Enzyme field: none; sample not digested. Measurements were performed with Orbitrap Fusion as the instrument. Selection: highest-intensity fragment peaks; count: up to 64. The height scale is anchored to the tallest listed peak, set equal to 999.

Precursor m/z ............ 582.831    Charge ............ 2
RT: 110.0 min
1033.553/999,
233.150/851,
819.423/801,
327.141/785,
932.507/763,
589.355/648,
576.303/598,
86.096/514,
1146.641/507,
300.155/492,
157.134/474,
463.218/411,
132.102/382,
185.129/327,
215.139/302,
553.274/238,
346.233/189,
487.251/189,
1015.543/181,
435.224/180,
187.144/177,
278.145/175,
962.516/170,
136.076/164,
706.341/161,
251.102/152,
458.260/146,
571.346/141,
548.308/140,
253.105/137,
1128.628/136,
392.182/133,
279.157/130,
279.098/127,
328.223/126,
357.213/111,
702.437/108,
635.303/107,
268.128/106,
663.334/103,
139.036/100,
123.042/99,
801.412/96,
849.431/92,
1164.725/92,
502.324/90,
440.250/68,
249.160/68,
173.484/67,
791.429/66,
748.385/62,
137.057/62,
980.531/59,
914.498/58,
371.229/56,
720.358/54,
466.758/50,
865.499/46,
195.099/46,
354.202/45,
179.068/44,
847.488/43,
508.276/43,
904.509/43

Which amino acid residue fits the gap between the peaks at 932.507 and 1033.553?
The gap is 101.046, which matches threonine (T), residue mass 101.048.

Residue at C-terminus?
Leucine or isoleucine [L/I].

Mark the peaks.
86.096 = immonium L/I | 132.102 = y1 | 136.076 = immonium Y | 157.134 = a2 | 185.129 = b2 | 215.139 = y2-H2O | 233.150 = y2 | 251.102 = DY-CO internal | 279.098 = DY internal | 300.155 = b3 | 328.223 = y3-H2O | 346.233 = y3 | 357.213 = ISGV internal | 371.229 = GVLT internal | 392.182 = LDY internal | 435.224 = a4 | 463.218 = b4 | 502.324 = y5 | 548.308 = a5 | 571.346 = y6-H2O | 576.303 = b5 | 589.355 = y6 | 663.334 = b6 | 702.437 = y7 | 720.358 = b7 | 791.429 = a8 | 801.412 = b8-H2O | 819.423 = b8 | 847.488 = y8-H2O | 865.499 = y8 | 904.509 = a9 | 914.498 = b9-H2O | 932.507 = b9 | 962.516 = y9-H2O | 980.531 = y9 | 1015.543 = b10-H2O | 1033.553 = b10

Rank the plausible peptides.
ALDYISGVLTL (99%)

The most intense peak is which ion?
Ion b10 is the peak at m/z 1033.553: the first 10 residues (ALDYISGVLT), charge 1+.

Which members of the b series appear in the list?
b2, b3, b4, b5, b6, b7, b8, b9 and b10.

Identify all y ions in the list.
y1, y2, y3, y5, y6, y7, y8 and y9.

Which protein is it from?
Cadherin-23 (CDH23, Q9H251), residues 285 to 295.